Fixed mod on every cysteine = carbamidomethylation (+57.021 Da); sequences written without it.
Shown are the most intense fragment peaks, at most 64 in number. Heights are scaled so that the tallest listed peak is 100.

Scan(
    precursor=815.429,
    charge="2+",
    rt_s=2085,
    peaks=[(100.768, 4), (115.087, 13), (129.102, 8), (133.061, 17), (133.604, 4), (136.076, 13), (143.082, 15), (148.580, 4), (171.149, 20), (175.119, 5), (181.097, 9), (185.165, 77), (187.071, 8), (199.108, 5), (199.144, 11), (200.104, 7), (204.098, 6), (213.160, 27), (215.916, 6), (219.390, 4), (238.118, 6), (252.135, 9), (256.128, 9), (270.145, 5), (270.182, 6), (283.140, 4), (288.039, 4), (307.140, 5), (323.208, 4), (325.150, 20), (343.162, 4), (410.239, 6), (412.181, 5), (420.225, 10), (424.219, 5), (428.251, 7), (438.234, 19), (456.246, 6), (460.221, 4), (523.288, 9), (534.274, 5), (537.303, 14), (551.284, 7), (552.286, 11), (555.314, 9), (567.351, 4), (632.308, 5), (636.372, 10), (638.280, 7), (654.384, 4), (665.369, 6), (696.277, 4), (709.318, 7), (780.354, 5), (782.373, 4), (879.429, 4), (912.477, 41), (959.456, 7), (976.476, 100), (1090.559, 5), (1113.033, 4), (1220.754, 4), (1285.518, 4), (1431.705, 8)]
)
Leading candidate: VVSGPTIPVAATEM(ox)NK (good, 90%)
Modifications: oxidation on M14 | Elemental formula: C70H120N18O24S | Theoretical neutral mass: 1628.8444 Da | Matched intensity: 38% | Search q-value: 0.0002 | Protein match: ESX-5 secretion system ATPase EccB5 (eccB5, P9WNQ9) | Location: 379-394 | Organism: Mycobacterium tuberculosis | Measured neutral mass: 1628.843 Da
Fragment ions: y5+ (638.280), y6+ (709.318), y7+ (780.354), y8+ (879.429), y9+ (976.476), y14+ (1431.705), b2+ (199.144), b7+ (654.384), y1-H2O+ (129.102), y9-CH4SO+ (912.477), y9-NH3+ (959.456), b6-H2O+ (523.288), b7-H2O+ (636.372), a2+ (171.149), int. GPT-H2O (238.118), int. GPT (256.128), int. SGPT (343.162)

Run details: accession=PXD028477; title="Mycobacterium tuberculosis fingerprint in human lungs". Organisms in this study: Homo sapiens and Mycobacterium tuberculosis H37Rv. Conditions of this sample: material: exhaled breath condensate; extract: total protein, trypsin digest. Peptides were generated by digestion with trypsin. MS instrument: Q Exactive HF-X.